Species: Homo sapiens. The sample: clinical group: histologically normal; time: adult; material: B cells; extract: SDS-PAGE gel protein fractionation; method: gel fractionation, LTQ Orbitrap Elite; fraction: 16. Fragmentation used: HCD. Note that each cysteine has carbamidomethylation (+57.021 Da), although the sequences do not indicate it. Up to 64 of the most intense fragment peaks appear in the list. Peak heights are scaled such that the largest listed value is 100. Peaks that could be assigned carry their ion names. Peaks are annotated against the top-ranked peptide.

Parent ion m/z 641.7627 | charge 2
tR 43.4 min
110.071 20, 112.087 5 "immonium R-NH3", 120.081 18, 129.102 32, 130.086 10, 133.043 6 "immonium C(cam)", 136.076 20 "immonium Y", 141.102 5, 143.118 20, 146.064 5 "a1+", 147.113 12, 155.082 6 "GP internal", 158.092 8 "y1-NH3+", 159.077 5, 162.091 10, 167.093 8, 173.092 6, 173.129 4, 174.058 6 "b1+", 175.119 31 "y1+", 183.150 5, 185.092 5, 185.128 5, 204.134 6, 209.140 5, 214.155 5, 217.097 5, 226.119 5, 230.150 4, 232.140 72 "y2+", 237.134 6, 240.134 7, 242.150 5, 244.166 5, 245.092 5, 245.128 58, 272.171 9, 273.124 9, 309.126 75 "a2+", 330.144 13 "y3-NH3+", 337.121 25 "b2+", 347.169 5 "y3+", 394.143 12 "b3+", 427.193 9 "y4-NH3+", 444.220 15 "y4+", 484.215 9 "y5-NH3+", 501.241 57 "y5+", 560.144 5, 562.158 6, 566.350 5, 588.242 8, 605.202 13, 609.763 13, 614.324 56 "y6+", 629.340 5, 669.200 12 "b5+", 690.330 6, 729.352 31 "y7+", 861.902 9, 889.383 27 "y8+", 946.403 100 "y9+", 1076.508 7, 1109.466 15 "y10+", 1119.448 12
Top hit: [Acetyl]-MYGCDLGPDGR
Match confidence: 99%
Competing matches: none close
Chemical formula: C52H79N15O19S2
Calculated monoisotopic mass: 1281.5118 Da
Mass error: -0.7 ppm
Matched intensity: 62%
Order not shown by the fragments: none